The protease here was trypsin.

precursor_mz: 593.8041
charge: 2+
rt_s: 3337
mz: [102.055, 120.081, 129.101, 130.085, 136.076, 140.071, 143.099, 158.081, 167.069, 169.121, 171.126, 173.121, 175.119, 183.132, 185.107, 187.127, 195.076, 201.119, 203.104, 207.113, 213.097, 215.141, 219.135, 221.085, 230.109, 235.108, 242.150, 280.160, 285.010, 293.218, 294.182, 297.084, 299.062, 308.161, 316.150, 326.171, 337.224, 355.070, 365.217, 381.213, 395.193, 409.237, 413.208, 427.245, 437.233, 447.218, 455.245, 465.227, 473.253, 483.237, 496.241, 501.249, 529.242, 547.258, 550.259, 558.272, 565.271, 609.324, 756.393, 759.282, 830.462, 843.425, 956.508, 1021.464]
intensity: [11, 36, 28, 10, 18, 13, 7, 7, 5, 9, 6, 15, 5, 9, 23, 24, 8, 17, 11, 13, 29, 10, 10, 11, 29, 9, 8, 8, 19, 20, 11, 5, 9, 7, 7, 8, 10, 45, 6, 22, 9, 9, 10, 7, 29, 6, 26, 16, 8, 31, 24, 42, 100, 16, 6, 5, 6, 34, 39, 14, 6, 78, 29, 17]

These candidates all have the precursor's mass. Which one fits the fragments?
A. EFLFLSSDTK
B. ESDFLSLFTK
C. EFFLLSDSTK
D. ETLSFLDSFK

Answer: D

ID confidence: very high
Ions assigned:
mz,ion
102.06,a1
120.08,imm. F
129.10,y1-H2O
130.09,y1-NH3
203.10,a2
294.18,y2
316.15,int LDS
326.17,b3-H2O
381.21,y3
413.21,b4-H2O
496.24,y4
609.32,y5
756.39,y6
843.43,y7
956.51,y8